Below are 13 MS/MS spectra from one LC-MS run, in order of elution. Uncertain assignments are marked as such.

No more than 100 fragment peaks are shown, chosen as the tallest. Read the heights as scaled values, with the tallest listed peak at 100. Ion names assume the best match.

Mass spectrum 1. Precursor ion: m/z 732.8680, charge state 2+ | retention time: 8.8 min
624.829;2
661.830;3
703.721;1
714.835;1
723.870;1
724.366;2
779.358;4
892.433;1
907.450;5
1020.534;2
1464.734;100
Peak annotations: 779.358: y6, 907.450: y7, 1020.534: y8, 661.830: y11(2+), 723.870: prec-H2O(2+), 724.366: prec-NH3(2+), 1464.734: prec
Sequence: AASSQIKPEDQYK (90%)
Matched intensity: 95%; Cleavages seen: 4 of 12; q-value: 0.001

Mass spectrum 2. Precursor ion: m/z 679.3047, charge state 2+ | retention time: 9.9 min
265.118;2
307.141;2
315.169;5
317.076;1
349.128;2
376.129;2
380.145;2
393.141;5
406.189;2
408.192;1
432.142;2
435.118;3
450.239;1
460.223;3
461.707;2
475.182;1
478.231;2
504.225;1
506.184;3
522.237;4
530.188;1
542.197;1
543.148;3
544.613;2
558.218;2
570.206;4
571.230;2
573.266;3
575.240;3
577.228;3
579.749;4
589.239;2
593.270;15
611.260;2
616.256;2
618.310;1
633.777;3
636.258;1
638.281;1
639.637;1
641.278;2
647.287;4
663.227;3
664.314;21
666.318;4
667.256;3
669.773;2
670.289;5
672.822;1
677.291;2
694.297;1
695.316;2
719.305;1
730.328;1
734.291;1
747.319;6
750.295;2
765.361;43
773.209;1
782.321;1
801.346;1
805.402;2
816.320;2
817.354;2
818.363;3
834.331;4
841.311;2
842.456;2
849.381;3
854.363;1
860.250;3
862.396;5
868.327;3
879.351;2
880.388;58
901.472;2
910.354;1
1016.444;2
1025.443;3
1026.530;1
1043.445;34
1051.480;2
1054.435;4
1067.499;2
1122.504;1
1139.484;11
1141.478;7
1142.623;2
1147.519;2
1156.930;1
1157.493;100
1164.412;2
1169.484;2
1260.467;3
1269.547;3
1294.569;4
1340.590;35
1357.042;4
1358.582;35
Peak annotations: 307.141: y2, 408.192: y3, 522.237: y4, 593.270: y5, 664.314: y6, 765.361: y7, 880.388: y8, 1043.445: y9, 1157.493: y10, 315.169: b3, 478.231: b4, 694.297: b6, 1051.480: b10, 504.225: y4-H2O, 647.287: y6-NH3, 1025.443: y9-H2O, 1139.484: y10-H2O, 460.223: b4-H2O, 575.240: b5-H2O, 677.291: b6-NH3, 747.319: b7-H2O, 818.363: b8-H2O, 450.239: a4, 670.289: prec-H2O(2+), 376.129: int(NTC(cam)), 380.145: int(YDT), 393.141: int(NYD)
Sequence: TVNYDTAANTC(cam)K (99%)
Matched intensity: 60%; Cleavages seen: 9 of 11; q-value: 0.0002

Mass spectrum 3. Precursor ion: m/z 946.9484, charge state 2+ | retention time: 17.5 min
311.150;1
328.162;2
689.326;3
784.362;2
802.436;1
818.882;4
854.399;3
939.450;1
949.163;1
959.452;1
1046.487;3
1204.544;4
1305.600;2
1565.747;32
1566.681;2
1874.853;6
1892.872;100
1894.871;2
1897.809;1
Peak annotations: 959.452: y8, 1046.487: y9, 1204.544: y11, 1305.600: y12, 818.882: y15(2+), 854.399: y16(2+), 328.162: b4, 689.326: b7, 1566.681: b16-NH3, 1892.872: prec
Sequence: GQAAPYTGTSC(cam)SSTLTYK (90%)
Matched intensity: 72%; Cleavages seen: 7 of 17; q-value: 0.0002

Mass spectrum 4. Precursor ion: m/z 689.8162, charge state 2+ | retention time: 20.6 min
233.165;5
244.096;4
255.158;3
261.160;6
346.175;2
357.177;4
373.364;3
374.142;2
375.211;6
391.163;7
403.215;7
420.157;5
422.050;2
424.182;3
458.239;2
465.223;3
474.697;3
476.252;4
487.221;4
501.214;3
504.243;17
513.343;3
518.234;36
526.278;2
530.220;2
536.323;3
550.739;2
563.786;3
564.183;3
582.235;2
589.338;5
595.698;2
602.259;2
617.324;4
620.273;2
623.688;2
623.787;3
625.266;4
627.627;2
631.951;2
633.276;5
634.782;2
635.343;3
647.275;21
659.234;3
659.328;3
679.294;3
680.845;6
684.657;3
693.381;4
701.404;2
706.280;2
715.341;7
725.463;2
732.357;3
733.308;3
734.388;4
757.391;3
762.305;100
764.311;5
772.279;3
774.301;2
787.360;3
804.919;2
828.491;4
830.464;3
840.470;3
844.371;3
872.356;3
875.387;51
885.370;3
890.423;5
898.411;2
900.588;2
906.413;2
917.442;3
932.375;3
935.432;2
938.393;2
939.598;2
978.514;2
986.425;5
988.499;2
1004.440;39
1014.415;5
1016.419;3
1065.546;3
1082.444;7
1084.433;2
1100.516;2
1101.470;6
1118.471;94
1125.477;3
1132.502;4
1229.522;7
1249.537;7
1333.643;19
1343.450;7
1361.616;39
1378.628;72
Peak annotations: 518.234: y5, 647.275: y6, 762.305: y7, 875.387: y8, 1004.440: y9, 1118.471: y10, 633.276: y11(2+), 261.160: b2, 504.243: b4, 617.324: b5, 732.357: b6, 501.214: y5-NH3, 986.425: y9-H2O, 550.739: y10-H2O(2+), 487.221: b4-NH3, 715.341: b6-NH3, 844.371: b7-NH3, 233.165: a2, 476.252: a4, 589.338: a5, 1378.628: prec, 357.177: int(NEI), 391.163: int(FNE)
Sequence: LFNEIDENGN(deam)GR (50%) / LFNEIDEN(deam)GNGR (45%)
Positional isomers that this scan does not fully resolve.

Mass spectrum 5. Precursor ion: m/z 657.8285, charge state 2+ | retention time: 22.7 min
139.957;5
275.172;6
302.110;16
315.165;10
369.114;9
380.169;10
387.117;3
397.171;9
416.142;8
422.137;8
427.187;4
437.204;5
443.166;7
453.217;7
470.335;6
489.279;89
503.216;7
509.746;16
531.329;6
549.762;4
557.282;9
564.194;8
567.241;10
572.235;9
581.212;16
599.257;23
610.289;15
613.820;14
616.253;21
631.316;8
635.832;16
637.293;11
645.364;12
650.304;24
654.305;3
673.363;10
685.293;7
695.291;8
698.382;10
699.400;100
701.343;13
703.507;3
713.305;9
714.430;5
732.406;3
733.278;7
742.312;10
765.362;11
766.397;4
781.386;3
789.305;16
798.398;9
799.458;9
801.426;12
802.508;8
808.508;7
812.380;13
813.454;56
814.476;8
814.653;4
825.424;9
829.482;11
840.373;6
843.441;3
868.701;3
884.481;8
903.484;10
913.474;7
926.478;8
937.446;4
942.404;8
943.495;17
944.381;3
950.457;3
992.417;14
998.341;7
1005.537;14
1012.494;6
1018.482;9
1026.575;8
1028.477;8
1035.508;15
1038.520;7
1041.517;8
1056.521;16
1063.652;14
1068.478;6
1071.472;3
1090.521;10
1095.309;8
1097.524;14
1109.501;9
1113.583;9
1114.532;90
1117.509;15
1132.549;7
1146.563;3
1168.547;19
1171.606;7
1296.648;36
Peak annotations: 275.172: y2, 699.400: y6, 813.454: y7, 1114.532: y10, 616.253: b6, 713.305: b7, 1168.547: b11, 695.291: b7-H2O, 416.142: int(GDQ(deam)N)
Sequence: SLGDQ(deam)NPLDVQK (60%)

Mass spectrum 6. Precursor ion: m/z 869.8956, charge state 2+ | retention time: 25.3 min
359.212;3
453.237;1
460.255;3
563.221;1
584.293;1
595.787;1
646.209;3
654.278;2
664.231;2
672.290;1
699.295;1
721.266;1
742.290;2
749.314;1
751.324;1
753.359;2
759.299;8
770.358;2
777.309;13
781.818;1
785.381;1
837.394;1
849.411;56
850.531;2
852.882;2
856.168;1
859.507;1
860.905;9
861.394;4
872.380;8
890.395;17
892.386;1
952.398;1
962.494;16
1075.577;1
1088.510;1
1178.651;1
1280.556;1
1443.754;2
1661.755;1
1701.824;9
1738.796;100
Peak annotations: 460.255: y4, 849.411: y7, 962.494: y8, 1075.577: y9, 664.231: b6, 777.309: b7, 890.395: b8, 646.209: b6-H2O, 759.299: b7-H2O, 872.380: b8-H2O, 749.314: a7, 860.905: prec-H2O(2+), 861.394: prec-NH3(2+), 1738.796: prec
Sequence: C(cam)E(me)DGSTIIPYETPSR (25%) / C(cam)ED(me)GSTIIPYETPSR (15%)
Positional isomers that this scan does not fully resolve.

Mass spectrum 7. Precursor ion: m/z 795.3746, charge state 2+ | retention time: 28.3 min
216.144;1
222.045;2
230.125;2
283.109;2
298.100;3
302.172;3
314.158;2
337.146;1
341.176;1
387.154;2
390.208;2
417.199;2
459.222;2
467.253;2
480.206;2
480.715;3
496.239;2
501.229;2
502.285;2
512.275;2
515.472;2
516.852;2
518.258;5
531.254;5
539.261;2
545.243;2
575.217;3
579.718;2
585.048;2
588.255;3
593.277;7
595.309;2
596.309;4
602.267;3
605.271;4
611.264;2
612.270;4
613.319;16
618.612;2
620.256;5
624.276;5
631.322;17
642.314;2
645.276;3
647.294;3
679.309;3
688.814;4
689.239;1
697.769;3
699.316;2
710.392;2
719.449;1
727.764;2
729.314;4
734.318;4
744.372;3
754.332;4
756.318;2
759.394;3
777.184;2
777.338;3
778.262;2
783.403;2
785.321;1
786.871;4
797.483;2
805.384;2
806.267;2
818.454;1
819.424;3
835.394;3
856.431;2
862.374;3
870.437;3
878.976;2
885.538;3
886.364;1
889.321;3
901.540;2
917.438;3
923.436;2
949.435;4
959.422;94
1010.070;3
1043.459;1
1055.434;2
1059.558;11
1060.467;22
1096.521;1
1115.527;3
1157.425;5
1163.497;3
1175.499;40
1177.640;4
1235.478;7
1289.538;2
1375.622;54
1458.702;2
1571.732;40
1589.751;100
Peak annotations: 605.271: y4, 734.318: y5, 862.374: y6, 959.422: y7, 480.206: y7(2+), 1060.467: y8, 1175.499: y9, 588.255: y9(2+), 1375.622: y11, 302.172: b3, 631.322: b6, 856.431: b8, 1043.459: y8-NH3, 679.309: y11-H2O(2+), 512.275: b5-H2O, 613.319: b6-H2O, 1096.521: b10-H2O, 786.871: prec-NH3(2+), 1589.751: prec, 387.154: int(QEE), 417.199: int(SLDT)
Sequence: TISLDTPQEEWDR (99%)
Matched intensity: 59%; Cleavages seen: 8 of 12; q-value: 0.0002

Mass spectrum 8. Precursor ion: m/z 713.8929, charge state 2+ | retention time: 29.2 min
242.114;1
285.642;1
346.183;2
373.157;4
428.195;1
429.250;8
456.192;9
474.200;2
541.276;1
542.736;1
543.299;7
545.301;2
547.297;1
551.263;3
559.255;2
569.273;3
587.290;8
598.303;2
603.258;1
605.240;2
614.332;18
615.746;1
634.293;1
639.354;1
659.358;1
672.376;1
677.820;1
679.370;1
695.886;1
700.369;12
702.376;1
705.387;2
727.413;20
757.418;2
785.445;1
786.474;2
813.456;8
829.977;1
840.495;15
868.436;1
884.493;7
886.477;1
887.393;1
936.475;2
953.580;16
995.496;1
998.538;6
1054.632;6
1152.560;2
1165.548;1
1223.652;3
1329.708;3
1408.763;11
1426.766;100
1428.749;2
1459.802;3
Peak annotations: 429.250: y5, 543.299: y6, 614.332: y7, 727.413: y8, 840.495: y9, 953.580: y10, 1054.632: y11, 1329.708: y14, 242.114: b3, 373.157: b4, 474.200: b5, 587.290: b6, 700.369: b7, 813.456: b8, 884.493: b9, 998.538: b10, 1223.652: b13, 456.192: b5-H2O, 569.273: b6-H2O, 672.376: a7, 705.387: prec-NH3(2+), 346.183: int(MTL)
Sequence: PGSMTLILANPGAGK (85%) / PGSMTLLLANPGAGK (10%)
The sequence fits with Ile and with Leu.
Matched intensity: 50%; Cleavages seen: 10 of 14; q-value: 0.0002

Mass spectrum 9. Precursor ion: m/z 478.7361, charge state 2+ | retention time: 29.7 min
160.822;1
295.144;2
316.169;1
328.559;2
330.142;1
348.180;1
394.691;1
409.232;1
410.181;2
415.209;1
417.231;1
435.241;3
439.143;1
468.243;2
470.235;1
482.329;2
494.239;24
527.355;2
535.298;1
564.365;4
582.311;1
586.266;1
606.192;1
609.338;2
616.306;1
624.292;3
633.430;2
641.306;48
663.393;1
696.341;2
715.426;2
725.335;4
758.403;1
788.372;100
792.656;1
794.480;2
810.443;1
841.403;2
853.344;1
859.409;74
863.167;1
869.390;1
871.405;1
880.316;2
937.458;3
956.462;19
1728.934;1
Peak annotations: 494.239: y4, 641.306: y5, 788.372: y6, 394.691: y6(2+), 859.409: y7, 316.169: b3, 725.335: b6, 330.142: y3-NH3, 841.403: y7-H2O, 956.462: prec, 295.144: int(FF)
Sequence: PAFFFDGR (99%)
Matched intensity: 82%; Cleavages seen: 5 of 7; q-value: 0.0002; Source protein: UDP-glucose 6-dehydrogenase (AM587_10016301, W2JY69)

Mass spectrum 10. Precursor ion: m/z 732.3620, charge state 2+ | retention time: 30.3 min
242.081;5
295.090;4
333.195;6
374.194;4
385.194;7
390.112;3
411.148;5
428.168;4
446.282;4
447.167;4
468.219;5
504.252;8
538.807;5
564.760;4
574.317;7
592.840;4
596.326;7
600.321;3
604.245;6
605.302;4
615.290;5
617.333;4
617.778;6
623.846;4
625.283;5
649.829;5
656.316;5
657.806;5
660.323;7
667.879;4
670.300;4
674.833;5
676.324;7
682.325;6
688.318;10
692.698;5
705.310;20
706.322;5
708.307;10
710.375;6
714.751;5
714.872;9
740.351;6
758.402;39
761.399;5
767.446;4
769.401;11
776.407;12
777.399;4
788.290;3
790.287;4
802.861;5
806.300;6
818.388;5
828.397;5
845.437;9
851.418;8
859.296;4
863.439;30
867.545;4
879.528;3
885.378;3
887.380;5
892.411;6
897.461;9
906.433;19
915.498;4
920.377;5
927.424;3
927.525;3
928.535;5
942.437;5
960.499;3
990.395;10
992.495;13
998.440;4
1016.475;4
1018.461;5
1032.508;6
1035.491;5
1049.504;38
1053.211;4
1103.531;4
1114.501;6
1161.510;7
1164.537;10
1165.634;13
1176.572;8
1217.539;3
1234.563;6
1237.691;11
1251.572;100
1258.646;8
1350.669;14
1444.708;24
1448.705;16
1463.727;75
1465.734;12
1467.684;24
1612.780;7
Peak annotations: 333.195: y2, 446.282: y3, 776.407: y5, 863.439: y6, 992.495: y7, 1049.504: y8, 1164.537: y9, 1251.572: y10, 688.318: b7, 1018.461: b9, 845.437: y6-H2O, 1234.563: y10-NH3, 617.778: y10-NH3(2+), 670.300: b7-H2O, 1114.501: b10-NH3, 660.323: a7, 1463.727: prec
Sequence: LVSDGESW(ox)QLWK (75%)

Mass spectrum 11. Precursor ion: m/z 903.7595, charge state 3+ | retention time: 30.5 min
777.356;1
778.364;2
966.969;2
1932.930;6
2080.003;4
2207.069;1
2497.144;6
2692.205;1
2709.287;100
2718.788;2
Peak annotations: 1932.930: y17, 966.969: y17(2+), 2080.003: y18, 2497.144: y21, 777.356: b6, 2709.287: prec
Sequence: VIDC(pam)QFPLQNLDTEASKPDGYER (35%)

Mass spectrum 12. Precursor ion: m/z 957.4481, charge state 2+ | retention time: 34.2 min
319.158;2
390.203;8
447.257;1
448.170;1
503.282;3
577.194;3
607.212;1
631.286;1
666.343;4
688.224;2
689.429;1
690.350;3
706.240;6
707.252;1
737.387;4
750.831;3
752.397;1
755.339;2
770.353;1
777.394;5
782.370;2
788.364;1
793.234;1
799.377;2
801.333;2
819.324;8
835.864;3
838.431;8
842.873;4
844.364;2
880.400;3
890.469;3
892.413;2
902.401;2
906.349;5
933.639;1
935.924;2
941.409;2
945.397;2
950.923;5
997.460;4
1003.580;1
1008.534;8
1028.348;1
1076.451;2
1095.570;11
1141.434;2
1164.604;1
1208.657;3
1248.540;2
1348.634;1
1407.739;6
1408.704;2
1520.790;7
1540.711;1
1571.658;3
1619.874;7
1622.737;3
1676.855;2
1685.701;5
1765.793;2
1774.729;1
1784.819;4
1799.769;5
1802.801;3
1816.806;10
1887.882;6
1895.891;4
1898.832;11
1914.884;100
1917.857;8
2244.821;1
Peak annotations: no ion series assigned
Sequence: unassigned

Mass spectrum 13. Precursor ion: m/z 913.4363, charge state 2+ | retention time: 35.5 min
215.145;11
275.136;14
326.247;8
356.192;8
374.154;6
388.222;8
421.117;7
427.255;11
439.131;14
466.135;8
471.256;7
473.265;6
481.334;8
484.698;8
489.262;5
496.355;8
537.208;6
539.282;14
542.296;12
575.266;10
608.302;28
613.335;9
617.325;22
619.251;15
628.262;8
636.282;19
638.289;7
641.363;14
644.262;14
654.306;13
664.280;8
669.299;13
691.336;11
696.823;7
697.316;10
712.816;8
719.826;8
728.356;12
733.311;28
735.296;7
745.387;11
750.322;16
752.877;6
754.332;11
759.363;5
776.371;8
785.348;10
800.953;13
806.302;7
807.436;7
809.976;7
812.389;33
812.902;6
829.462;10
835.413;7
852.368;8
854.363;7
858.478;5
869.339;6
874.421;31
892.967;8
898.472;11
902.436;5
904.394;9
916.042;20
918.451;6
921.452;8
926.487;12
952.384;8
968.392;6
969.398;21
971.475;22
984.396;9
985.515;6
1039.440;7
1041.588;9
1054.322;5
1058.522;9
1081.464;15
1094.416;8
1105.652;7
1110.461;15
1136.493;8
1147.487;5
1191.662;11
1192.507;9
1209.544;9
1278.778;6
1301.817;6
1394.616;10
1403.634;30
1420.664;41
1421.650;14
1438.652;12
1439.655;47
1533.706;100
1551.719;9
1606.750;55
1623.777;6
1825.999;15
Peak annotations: 275.136: y3, 388.222: y4, 489.262: y5, 617.325: y6, 745.387: y7, 858.478: y8, 374.154: b3, 537.208: b4, 636.282: b5, 750.322: b6, 968.392: b7, 1081.464: b8, 1209.544: b9, 1438.652: b11, 1551.719: b12, 471.256: y5-H2O, 728.356: y7-NH3, 1058.522: y9-H2O, 619.251: b5-NH3, 733.311: b6-NH3, 1192.507: b9-NH3, 1533.706: b12-H2O
Sequence: VC(cam)NYVNW(diox)IQQTIAAN (90%)
Matched intensity: 27%; Cleavages seen: 10 of 14; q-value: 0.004; Source protein: Trypsin (P00761)

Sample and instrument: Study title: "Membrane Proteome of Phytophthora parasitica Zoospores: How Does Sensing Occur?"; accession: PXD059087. Material from Phytophthora nicotianae was analysed. The study asks which membrane proteins of Phytophthora parasitica zoospores could mediate environmental sensing, and whether they are polarized between flagella and cell body. Flagella and cell bodies were separated by vortexing, enriched for membrane proteins, gel-fractionated into bands and analysed by label-free LC-MS/MS in four biological replicates per fraction. Sample details: material: zoospore cell body membrane fraction; time: zoospore stage; medium: V8 liquid medium, then 2% water agar for 7 days, zoospores released in water; extract: membrane-enriched (Mem-PER), SDS-PAGE gel band in-gel tryptic digest. The protein sample was treated with trypsin for digestion. Instrument | timsTOF Pro.